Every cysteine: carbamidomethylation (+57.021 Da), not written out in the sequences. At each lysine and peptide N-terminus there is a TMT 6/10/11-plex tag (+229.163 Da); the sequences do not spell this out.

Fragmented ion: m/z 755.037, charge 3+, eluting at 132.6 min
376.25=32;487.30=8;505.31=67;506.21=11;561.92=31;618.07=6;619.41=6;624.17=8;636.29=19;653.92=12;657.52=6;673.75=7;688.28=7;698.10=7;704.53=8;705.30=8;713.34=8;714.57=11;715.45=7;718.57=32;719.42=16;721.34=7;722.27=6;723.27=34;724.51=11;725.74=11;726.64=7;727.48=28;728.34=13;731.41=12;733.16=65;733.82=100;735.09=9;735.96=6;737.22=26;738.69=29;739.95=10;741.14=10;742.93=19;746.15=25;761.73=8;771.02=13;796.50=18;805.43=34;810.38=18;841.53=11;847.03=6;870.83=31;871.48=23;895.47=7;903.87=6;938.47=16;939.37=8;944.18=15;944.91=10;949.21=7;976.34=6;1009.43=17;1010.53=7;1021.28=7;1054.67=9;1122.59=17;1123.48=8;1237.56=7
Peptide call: ISEDTYALDSESSMEK, probability 99%
PTMs: only the fixed ones
Elemental formula: C90[13C]8H157N19[15N]2O37S
Monoisotopic mass: 2262.0979 Da
Share of listed intensity explained: 43%
Bonds covered: 9 of 15
Protein match: Pescadillo homolog (Pes1, Q9EQ61)
Position in protein: 260-275
Protein's organism: Mus musculus
Peak assignments:
y2+	505.31
b13-H2O++	805.43
y4+	723.27
b11-H2O++	718.57
y1+	376.25
b14-H2O++	870.83
b8++	561.92
b11++	727.48
y3+	636.29
y5+	810.38
b7+	1009.43
b8+	1122.59
b6+	938.47
b12++	771.02
b10-H2O++	653.92
y2+ 13C	506.21
b15++	944.91
b8+ 13C	1123.48
y2-H2O+	487.30
b9+	1237.56
b7+ 13C	1010.53

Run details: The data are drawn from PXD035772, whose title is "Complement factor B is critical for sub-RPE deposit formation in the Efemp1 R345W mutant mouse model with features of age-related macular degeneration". Sample source (organism): Mus musculus. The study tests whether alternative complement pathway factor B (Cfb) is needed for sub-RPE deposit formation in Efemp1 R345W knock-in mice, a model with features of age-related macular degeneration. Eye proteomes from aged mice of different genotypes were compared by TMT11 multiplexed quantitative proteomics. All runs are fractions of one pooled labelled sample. The digest was prepared with trypsin. The peptide ions were fragmented by CID; the mass spectrometer was Orbitrap Fusion Lumos. Expect fragment mass errors of up to 0.5 m/z.